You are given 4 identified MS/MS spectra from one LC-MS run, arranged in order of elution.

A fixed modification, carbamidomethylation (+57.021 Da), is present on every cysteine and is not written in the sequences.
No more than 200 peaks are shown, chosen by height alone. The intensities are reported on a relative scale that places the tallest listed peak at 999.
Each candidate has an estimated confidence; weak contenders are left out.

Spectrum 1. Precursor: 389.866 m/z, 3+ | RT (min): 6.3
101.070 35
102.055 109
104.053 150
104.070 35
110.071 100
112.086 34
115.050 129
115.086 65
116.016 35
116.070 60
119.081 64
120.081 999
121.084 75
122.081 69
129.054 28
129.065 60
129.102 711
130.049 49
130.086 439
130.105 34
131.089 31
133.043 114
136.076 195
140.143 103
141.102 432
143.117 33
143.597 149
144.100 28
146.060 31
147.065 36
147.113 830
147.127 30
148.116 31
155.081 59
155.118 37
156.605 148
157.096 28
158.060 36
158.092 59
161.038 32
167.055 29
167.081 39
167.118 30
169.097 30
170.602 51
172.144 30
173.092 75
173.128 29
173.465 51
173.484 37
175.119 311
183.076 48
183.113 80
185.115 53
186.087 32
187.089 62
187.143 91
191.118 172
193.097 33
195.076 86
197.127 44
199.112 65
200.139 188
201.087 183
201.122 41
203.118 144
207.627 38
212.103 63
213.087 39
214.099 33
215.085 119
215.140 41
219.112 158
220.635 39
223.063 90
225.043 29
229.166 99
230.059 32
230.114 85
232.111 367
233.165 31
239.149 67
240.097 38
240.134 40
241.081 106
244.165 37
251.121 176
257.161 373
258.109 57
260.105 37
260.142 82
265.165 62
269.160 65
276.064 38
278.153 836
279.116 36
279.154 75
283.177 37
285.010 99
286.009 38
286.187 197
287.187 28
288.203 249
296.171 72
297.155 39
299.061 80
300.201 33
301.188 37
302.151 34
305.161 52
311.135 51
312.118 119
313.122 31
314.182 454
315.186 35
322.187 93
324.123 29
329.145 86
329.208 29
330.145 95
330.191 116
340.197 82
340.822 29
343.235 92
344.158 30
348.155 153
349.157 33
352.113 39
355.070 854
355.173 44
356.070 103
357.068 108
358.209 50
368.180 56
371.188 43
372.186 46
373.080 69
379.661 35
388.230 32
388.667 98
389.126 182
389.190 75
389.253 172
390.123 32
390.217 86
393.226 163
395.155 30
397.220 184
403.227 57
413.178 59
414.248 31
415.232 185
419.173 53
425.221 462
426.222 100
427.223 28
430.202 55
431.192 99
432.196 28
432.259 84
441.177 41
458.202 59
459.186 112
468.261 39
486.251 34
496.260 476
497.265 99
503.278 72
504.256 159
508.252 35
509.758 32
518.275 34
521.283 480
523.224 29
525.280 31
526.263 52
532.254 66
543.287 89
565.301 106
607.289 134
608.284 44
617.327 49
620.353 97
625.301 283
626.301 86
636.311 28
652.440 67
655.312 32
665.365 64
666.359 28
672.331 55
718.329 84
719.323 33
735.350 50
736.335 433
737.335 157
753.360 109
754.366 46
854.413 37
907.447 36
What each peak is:
ion	m/z
y1 +K	147.113
y2 +M	278.153
y3 +F	425.221
y4 +A	496.260
y5 +E	625.301
y6 +Q	753.360
y7 +T	854.413
b2 +K(gg)A	314.182
b3 +T	415.232
b4 +Q	543.287
b5 +E	672.331
b6²⁺ +A	372.186
y1-H2O	129.102
y1-NH3	130.086
y2-H2O	260.142
y5-H2O	607.289
y6-H2O	735.350
y6-NH3	736.335
y6-H2O²⁺	368.180
b2-H2O	296.171
b2-NH3	297.155
b3-H2O	397.220
b3-H2O²⁺	199.112
b4-H2O	525.280
b4-NH3	526.263
a2	286.187
internal-QEA-H2O	311.135
internal-QEA	329.145
internal-EAF-H2O	330.145
internal-EAF	348.155
Imm-Q	101.070
Imm-E	102.055
Imm-M	104.053
Imm-F	120.081
Imm-F M+1	121.084
y1-H2O M+1	130.105
y1-NH3 M+1	131.089
y1 M+1	148.116
y2 M+1	279.154
a2 M+1	287.187
b2 M+1	315.186
internal-EAF M+1	349.157
y3 M+1	426.222
y3 M+2	427.223
y4 M+1	497.265
y5 M+1	626.301
y6-NH3 M+1	737.335
y6 M+1	754.366
Best match: K(gg)ATQEAFMK - confident
Monoisotopic mass: 1166.5754 Da
Cleavages seen: 7 of 8
Order not fixed by the main ion series: K1-A2

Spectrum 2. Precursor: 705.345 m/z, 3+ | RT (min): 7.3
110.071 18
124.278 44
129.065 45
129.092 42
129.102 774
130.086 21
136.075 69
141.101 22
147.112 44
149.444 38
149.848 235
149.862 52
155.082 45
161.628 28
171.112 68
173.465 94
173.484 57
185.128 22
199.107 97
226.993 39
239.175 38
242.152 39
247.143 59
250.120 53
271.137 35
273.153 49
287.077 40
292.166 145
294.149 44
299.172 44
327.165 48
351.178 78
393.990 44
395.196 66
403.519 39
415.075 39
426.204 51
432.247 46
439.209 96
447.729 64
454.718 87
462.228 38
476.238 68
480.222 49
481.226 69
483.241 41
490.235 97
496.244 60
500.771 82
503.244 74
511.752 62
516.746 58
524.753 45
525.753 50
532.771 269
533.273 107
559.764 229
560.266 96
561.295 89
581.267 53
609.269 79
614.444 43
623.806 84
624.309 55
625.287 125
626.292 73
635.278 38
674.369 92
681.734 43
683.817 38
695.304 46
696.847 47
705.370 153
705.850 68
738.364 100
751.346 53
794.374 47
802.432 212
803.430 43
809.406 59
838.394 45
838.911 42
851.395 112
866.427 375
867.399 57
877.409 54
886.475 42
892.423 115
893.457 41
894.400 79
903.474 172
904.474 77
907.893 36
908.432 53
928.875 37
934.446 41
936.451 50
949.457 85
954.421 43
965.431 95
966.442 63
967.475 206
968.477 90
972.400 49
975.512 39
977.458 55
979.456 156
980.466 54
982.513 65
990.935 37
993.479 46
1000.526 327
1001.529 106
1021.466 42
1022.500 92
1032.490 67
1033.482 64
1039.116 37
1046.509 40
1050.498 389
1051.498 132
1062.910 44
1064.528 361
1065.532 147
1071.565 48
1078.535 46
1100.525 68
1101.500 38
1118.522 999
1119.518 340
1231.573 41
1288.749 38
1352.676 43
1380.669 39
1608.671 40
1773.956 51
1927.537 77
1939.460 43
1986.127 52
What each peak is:
ion	m/z
y1 +K	147.112
y2 +M(ox)	294.149
y3 +T	395.196
y4 +T	496.244
y5 +E	625.287
y6 +I	738.364
y7 +A	809.406
y8 +G	866.427
y9 +T	967.475
y10 +P	1064.528
y10²⁺	532.771
b4	351.178
b5 +E	480.222
b6 +E	609.269
b7 +K(gg)	851.395
b7²⁺	426.204
b8 +G	908.432
b8²⁺	454.718
b9 +A	979.456
b9²⁺	490.235
b10 +A	1050.498
b10²⁺	525.753
y1-NH3	130.086
y4-CH4SO	432.247
y6-CH4SO	674.369
y8-CH4SO	802.432
y9-CH4SO	903.474
y9-H2O	949.457
y10-CH4SO	1000.526
y10-H2O	1046.509
y10-CH4SO²⁺	500.771
y11-CH4SO	1071.565
y13-NH3²⁺	623.806
b9-H2O²⁺	481.226
b10-H2O	1032.490
b10-H2O²⁺	516.746
b12-NH3	1231.573
a2	129.102
a6	581.267
a10	1022.500
internal-GA	129.065
internal-PT-CO	171.112
internal-AI	185.128
internal-PT	199.107
internal-GAI	242.152
internal-APTG	327.165
Imm-H	110.071
y10²⁺ M+1	533.273
y13-NH3²⁺ M+1	624.309
y5 M+1	626.292
y8-CH4SO M+1	803.430
y9-CH4SO M+1	904.474
y9 M+1	968.477
b9 M+1	980.466
y10-CH4SO M+1	1001.529
b10 M+1	1051.498
y10 M+1	1065.532
Best match: GVGHEEK(gg)GAAPTGAIETTM(ox)K - confident
Monoisotopic mass: 2113.0110 Da
Cleavages seen: 16 of 19
Order not fixed by the main ion series: G1-H4

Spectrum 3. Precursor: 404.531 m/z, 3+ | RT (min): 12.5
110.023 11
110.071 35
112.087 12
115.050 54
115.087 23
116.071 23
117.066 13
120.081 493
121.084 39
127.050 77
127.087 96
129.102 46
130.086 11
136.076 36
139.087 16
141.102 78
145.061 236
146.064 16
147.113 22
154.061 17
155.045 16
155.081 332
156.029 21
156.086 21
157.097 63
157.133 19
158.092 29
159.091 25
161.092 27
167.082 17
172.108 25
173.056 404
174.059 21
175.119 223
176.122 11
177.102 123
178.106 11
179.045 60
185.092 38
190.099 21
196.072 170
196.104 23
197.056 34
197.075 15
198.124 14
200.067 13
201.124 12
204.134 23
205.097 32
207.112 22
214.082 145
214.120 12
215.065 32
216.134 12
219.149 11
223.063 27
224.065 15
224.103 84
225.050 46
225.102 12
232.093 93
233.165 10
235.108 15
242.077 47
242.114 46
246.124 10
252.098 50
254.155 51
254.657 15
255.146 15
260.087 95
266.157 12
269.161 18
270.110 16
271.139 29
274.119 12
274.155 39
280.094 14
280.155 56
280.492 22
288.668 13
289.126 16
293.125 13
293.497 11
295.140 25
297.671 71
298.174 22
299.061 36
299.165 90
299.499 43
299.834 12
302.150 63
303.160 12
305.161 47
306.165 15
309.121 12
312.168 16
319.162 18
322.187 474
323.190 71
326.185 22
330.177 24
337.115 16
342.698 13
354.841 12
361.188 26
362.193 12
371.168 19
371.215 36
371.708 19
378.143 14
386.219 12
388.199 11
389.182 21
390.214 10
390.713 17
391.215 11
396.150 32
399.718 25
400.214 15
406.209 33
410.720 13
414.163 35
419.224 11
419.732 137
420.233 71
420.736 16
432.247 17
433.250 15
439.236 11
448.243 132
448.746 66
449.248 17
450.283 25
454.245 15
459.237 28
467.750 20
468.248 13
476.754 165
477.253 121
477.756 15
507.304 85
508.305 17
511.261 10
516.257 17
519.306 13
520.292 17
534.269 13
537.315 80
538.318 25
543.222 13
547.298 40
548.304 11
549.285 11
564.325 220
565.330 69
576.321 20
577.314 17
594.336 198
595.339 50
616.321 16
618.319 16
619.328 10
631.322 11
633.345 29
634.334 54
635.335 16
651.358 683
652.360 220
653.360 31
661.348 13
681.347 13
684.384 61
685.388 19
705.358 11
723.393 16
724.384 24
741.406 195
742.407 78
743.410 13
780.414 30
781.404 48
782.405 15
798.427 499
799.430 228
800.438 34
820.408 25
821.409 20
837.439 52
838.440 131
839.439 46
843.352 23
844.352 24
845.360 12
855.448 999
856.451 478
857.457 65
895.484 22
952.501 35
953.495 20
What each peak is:
ion	m/z
y1 +R	175.119
y2 +F	322.187
y3 +K(gg)	564.325
y4 +S	651.358
y4²⁺	326.185
y5 +F	798.427
y5²⁺	399.718
y6 +G	855.448
y7 +P	952.501
y7²⁺	476.754
b2 +DG	173.056
b3 +S	260.087
b5 +PG	414.163
y1-NH3	158.092
y2-NH3	305.161
y3-NH3	547.298
y3-NH3²⁺	274.155
y4-H2O	633.345
y4-NH3	634.334
y5-H2O	780.414
y5-NH3	781.404
y5-H2O²⁺	390.713
y6-H2O	837.439
y6-H2O²⁺	419.224
y7-H2O²⁺	467.750
y8-H2O²⁺	511.261
b2-H2O	155.045
b3-H2O	242.077
b5-H2O	396.150
b6-H2O	543.222
a2	145.061
a3	232.093
internal-PG-CO	127.087
internal-PG	155.081
internal-SP-CO	157.097
internal-SP-H2O	167.082
internal-GF-CO	177.102
internal-SP	185.092
internal-GF	205.097
internal-FS-CO	207.112
internal-GSP-H2O	224.103
internal-FS	235.108
internal-GSP	242.114
internal-PGF	302.150
internal-SK(gg)-H2O	312.168
internal-SK(gg)	330.177
internal-SPGF	389.182
internal-K(gg)F	390.214
internal-GFSK(gg)	534.269
internal-PGFSK(gg)	631.322
Imm-R-NH3	112.087
Imm-F	120.081
Imm-F M+1	121.084
a2 M+1	146.064
internal-PG M+1	156.086
b2 M+1	174.059
y1 M+1	176.122
internal-GF-CO M+1	178.106
y2-NH3 M+1	306.165
y2 M+1	323.190
y5-H2O²⁺ M+1	391.215
y7-H2O²⁺ M+1	468.248
y7²⁺ M+1	477.253
y7²⁺ M+2	477.756
y3-NH3 M+1	548.304
y3 M+1	565.330
y4-NH3 M+1	635.335
y4 M+1	652.360
y4 M+2	653.360
y5-NH3 M+1	782.405
y5 M+1	799.430
y5 M+2	800.438
y6 M+1	856.451
y6 M+2	857.457
Best match: DGSPGFSK(gg)FR - confident
Monoisotopic mass: 1210.5731 Da
Cleavages seen: 8 of 9
Order not fixed by the main ion series: D1-G2

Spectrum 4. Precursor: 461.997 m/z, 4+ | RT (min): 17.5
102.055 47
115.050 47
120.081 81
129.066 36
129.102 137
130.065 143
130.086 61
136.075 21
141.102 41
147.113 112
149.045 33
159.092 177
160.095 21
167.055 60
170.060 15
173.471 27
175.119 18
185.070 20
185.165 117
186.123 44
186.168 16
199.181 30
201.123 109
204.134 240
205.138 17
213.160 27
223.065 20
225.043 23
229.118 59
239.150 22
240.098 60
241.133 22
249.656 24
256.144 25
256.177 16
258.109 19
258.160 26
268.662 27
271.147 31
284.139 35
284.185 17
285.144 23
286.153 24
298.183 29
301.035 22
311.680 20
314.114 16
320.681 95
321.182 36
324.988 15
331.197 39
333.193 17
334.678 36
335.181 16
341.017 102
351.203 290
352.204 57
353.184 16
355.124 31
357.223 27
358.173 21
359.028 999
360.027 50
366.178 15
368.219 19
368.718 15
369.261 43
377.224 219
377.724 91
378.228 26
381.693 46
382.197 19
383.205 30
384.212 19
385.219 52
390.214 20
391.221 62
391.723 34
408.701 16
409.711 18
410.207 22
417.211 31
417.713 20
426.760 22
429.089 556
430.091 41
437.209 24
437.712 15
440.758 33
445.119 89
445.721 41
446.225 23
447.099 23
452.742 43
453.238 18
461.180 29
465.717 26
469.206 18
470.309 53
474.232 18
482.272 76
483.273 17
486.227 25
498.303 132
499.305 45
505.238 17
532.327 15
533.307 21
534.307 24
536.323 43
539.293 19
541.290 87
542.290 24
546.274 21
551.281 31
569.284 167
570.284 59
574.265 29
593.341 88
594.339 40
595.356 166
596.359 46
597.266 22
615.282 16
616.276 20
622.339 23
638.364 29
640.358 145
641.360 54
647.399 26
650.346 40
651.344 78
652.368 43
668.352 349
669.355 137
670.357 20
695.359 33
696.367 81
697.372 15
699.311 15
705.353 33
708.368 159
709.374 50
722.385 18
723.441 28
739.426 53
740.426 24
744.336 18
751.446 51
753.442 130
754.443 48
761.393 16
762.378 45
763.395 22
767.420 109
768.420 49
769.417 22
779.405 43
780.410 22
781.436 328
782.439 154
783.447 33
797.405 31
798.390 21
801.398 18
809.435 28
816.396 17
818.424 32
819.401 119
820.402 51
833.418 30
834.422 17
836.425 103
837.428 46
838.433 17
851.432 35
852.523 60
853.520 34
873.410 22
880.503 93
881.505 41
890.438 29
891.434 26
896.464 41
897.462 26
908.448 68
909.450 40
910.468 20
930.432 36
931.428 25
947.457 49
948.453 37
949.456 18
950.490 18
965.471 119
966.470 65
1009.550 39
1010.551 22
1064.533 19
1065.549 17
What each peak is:
ion	m/z
y1 +K	147.113
y2 +G	204.134
y3 +F	351.203
y4 +K(gg)	593.341
y5 +D	708.368
y6 +Q	836.425
y7 +E	965.471
y8 +V	1064.533
b2 +IV	213.160
b3 +R	369.261
b4 +E	498.303
b4²⁺	249.656
b5 +P	595.356
b5²⁺	298.183
b6 +W	781.436
b6²⁺	391.221
b7 +V	880.503
b7²⁺	440.758
b8 +E	1009.550
y1-H2O	129.102
y1-NH3	130.086
y2-H2O	186.123
y3-H2O	333.193
y6-NH3	819.401
y6-H2O²⁺	409.711
y6-NH3²⁺	410.207
y7-H2O	947.457
y7-H2O²⁺	474.232
a2	185.165
a4	470.309
a6	753.442
internal-REP	383.205
internal-VRE	385.219
internal-VREP	482.272
internal-DK(gg)F	505.238
internal-REPW	569.284
Imm-E	102.055
Imm-F	120.081
Imm-W	159.092
Imm-W M+1	160.095
a2 M+1	186.168
y2 M+1	205.138
y3 M+1	352.204
b6²⁺ M+1	391.723
internal-VREP M+1	483.273
b4 M+1	499.305
internal-REPW M+1	570.284
y4 M+1	594.339
b5 M+1	596.359
y5 M+1	709.374
a6 M+1	754.443
b6 M+1	782.439
b6 M+2	783.447
y6-NH3 M+1	820.402
y6 M+1	837.428
y6 M+2	838.433
b7 M+1	881.505
y7-H2O M+1	948.453
y7-H2O M+2	949.456
y7 M+1	966.470
b8 M+1	1010.551
Best match: IVREPWVEQDK(gg)FGK - confident
Monoisotopic mass: 1843.9581 Da
Cleavages seen: 12 of 13
Order not fixed by the main ion series: I1-V2

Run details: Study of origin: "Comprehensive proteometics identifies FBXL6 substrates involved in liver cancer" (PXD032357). The biological source of the sample is Mus musculus. Sample details: material: liver tissue; health: normal tissue. enzyme=trypsin. MS instrument: Orbitrap Fusion | fragmentation: HCD.